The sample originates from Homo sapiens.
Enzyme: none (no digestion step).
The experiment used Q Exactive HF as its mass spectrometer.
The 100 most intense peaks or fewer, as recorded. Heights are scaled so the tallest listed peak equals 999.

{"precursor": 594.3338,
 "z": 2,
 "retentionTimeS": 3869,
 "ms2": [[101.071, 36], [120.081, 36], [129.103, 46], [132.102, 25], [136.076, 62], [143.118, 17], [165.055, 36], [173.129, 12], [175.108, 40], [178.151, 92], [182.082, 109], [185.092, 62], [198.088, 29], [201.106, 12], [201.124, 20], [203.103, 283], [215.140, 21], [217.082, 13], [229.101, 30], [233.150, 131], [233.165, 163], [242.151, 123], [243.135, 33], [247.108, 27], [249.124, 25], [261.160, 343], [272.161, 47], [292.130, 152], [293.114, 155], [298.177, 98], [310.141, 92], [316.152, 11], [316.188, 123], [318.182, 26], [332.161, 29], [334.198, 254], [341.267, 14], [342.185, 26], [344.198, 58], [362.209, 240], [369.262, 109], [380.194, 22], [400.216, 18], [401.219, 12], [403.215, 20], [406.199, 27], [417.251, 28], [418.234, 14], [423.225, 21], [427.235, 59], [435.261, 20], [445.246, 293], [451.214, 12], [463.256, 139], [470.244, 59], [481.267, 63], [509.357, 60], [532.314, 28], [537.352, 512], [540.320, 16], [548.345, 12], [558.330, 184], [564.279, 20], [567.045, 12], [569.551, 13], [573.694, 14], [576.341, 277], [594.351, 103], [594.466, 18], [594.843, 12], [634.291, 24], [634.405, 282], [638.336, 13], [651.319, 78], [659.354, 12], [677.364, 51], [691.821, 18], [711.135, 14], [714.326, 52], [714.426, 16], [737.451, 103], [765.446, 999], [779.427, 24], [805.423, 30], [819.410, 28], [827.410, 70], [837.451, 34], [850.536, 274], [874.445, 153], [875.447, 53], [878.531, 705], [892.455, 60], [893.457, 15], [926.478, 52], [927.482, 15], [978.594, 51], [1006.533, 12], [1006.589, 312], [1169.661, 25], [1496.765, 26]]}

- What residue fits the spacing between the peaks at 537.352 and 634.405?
  Taking the difference yields 97.053, in agreement with proline (P), residue mass 97.053.

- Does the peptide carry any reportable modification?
  Negative.

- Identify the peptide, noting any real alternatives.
  RVLPAPMLQY 99%

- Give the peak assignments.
  - immonium Q, 101.071
- immonium Y, 136.076
- y1, 182.082
- internal PM-CO, 201.106
- internal PM, 229.101
- internal LQ, 242.151
- y2-H2O, 292.130
- y2-NH3, 293.114
- y2, 310.141
- a3, 341.267
- internal PML, 342.185
- b3, 369.262
- y3-NH3, 406.199
- y3, 423.225
- internal PMLQ, 470.244
- a5, 509.357
- b5, 537.352
- y5-NH3, 634.291
- b6, 634.405
- internal PAPMLQ, 638.336
- y5, 651.319
- a7, 737.451
- b7, 765.446
- y7, 819.410
- a8, 850.536
- b8, 878.531
- a9, 978.594
- b9, 1006.589
Probable second peptide in the scan: HEIPSLQSIY, charge 2, m/z 593.81; its peaks: b3 380.194, b5 564.279, b6 677.364, b7 805.423, b8 892.455